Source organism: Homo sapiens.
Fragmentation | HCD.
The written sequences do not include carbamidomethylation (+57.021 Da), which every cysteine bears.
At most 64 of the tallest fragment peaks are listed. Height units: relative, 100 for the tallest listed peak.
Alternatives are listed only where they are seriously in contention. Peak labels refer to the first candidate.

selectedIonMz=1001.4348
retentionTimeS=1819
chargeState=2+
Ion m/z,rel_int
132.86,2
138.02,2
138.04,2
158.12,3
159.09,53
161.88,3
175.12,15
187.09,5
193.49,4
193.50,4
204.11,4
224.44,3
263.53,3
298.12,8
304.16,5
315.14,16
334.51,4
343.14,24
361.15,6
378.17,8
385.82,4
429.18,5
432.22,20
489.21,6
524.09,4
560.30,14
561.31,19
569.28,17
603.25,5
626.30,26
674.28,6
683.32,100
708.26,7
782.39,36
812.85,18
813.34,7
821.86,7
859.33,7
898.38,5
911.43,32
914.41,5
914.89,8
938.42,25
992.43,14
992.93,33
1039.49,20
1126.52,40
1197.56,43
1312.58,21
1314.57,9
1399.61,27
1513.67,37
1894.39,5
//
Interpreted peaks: y(1) (175.12), y(2) (304.16), y(3) (432.22), y(4) (569.28), y(5) (626.30), y(6) (683.32), y(7) (782.39), y(8) (911.43), y(9) (1039.49), y(10) (1126.52), y(11) (1197.56), y(12) (1312.58), y(13) (1399.61), y(14) (1513.67), y(16)^2 (914.41), b(3) (361.15), b(4) (489.21), b(5) (603.25), y(15)-17^2 (812.85), b(3)-18 (343.14), b(8)-17 (859.33), prec-18^2 (992.43), prec-17^2 (992.93), int(WQ) (315.14), imm. W (159.09)
Proposed peptides:
1. SSWQNSDASQEVGGHQER [0.99]
Precursor error: -1.1 ppm; Bond coverage: 16 of 17; Protein match: 182 kDa tankyrase-1-binding protein (TNKS1BP1, Q9C0C2); Residues: 1046-1063; Taxon: Homo sapiens